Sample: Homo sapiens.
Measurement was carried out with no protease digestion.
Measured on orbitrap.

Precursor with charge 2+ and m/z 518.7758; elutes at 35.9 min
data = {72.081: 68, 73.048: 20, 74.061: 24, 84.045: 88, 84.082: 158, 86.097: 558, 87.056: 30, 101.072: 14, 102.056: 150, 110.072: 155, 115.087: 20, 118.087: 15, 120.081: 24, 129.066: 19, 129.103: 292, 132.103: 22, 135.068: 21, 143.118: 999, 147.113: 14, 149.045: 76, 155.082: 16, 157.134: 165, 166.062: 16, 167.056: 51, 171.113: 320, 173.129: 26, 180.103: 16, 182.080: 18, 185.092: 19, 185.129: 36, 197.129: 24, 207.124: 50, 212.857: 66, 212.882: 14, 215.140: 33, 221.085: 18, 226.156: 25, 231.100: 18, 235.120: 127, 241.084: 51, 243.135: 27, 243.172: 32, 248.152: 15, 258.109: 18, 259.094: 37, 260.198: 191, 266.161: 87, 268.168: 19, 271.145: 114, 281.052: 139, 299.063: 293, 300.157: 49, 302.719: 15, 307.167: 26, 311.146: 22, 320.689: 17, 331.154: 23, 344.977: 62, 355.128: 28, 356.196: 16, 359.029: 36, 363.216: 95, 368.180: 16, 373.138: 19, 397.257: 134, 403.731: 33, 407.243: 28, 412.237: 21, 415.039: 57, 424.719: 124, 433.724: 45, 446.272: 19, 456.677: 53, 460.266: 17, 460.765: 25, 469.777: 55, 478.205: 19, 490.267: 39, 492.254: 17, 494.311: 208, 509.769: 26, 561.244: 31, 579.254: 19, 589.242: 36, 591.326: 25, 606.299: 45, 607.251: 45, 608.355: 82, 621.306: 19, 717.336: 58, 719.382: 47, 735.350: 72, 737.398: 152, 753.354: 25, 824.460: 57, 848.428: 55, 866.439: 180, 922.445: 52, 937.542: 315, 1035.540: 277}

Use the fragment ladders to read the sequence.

The precursor at m/z 518.7758 with charge 2+ has a neutral mass of 1035.537 Da.

The y series is read from the C-terminus and starts from water plus a proton (19.018):
y1 132.103: +113.085 = L/I
y2 260.198: +128.095 = K
y3 397.257: +137.059 = H
y4 494.311: +97.054 = P
y5 608.355: +114.044 = N
y6 737.398: +129.043 = E
y7 866.439: +129.041 = E
What is left from the last y ion to MH+: 170.11 = a mass that would fit A + V, or G + L/I

b ions, from the N-terminus, starting at a proton (1.007):
b2 171.113: +170.106 = a mass that would fit A + V, or G + L/I
b3 300.157: +129.044 = E

Sequence with mass gaps: {170.106}EENPHKL. I and L are not distinguished.

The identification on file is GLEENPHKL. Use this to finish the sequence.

- GL: calculated 170.106, observed 170.106
Whole peptide: calculated 1035.535 Da, measured 1035.537.

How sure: 0.99
Peaks accounted for: 84.045 is Imm-E-H2O, 84.082 is Imm-K-NH3, 86.097 is Imm-L/I, 87.056 is Imm-N, 102.056 is Imm-E, 110.072 is Imm-H, 132.103 is y1, 143.118 is a2, 171.113 is b2, 207.124 is int. PH-CO, 215.140 is int. LE-CO, 231.100 is int. EE-CO, 235.120 is int. PH, 241.084 is int. EE-H2O, 243.135 is int. LE, 243.172 is y2-NH3, 259.094 is int. EE, 260.198 is y2, 266.161 is int. HK, 300.157 is b3, 355.128 is int. EEN-H2O, 363.216 is int. PHK, 373.138 is int. EEN, 397.257 is y3, 424.719 is y7-H2O++, 433.724 is y7++, 478.205 is int. ENPH, 490.267 is y8++, 494.311 is y4, 509.769 is precursor-H2O++, 591.326 is y5-NH3, 608.355 is y5, 719.382 is y6-H2O, 737.398 is y6, 848.428 is y7-H2O, 866.439 is y7